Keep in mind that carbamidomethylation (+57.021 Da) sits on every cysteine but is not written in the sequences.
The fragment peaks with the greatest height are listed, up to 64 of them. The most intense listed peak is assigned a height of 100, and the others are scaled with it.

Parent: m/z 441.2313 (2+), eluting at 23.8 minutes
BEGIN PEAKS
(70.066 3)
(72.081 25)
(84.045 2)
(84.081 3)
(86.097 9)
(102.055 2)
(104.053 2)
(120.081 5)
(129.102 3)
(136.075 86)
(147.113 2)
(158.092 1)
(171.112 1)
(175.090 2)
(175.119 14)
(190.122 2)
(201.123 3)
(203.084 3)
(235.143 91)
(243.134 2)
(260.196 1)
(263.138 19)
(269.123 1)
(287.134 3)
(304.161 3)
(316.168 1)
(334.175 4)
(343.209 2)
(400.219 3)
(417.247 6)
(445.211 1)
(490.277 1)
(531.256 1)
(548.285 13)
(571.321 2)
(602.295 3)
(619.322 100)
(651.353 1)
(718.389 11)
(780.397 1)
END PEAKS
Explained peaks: 72.081 is immonium V; 84.045 is immonium E-H2O; 86.097 is immonium L/I; 102.055 is immonium E; 104.053 is immonium M; 136.075 is immonium Y; 158.092 is y1-NH3; 171.112 is int. VA; 175.090 is int. AM-CO; 175.119 is y1; 203.084 is int. AM; 235.143 is a2; 243.134 is int. LE; 263.138 is b2; 287.134 is y2-NH3; 304.161 is y2; 316.168 is b3-H2O; 334.175 is b3; 400.219 is y3-NH3; 417.247 is y3; 445.211 is int. AMLE; 531.256 is y4-NH3; 548.285 is y4; 602.295 is y5-NH3; 619.322 is y5; 718.389 is y6
Best hit: YVAMLER
ID confidence: very high
Calculated monoisotopic mass: 880.4477 Da
Explained intensity: 93%
Bond coverage: 6 of 6
Order taken from the database: none

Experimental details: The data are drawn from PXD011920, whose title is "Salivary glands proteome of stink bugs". Salivary glands of four mature females per species dissected, sonicated in extraction buffer, centrifuged; reduced, alkylated, 2D Clean-Up Kit, in-solution trypsin digestion; nanoLC-ESI Q Exactive Plus, positive mode. Sample conditions: material: salivary glands (mature females); extract: soluble protein, trypsin digest. The peptides result from digestion with trypsin. Acquisition was done on Q Exactive Plus.